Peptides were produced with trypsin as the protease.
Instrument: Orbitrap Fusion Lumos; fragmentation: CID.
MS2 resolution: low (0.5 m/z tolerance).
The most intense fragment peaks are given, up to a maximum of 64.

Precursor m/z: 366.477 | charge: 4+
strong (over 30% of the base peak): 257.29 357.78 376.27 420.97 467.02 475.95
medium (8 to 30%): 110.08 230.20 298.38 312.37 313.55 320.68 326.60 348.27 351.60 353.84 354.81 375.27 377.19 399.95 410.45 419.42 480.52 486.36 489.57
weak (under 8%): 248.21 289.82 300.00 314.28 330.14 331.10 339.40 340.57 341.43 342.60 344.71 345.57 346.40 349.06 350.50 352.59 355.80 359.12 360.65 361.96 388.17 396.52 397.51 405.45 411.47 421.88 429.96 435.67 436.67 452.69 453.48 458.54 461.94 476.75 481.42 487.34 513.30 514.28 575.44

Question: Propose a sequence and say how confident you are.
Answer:
  [+229.1629]-QQHTLLHK[+229.1629], 0.95

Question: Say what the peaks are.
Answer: y1 = 376.27; y2 = 513.30; y2 2+ = 257.29; y5 2+ = 420.97; y6 2+ = 489.57; b2 = 486.36; b3 2+ = 312.37; b5 2+ = 419.42; b6 2+ = 475.95; y6-H2O 2+ = 480.52; b4-H2O 2+ = 353.84; b5-H2O 2+ = 410.45; b6-H2O 2+ = 467.02; imm H = 110.08; y1 13C = 377.19; y2 13C = 514.28

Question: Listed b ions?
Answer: b2, b3, b5 and b6.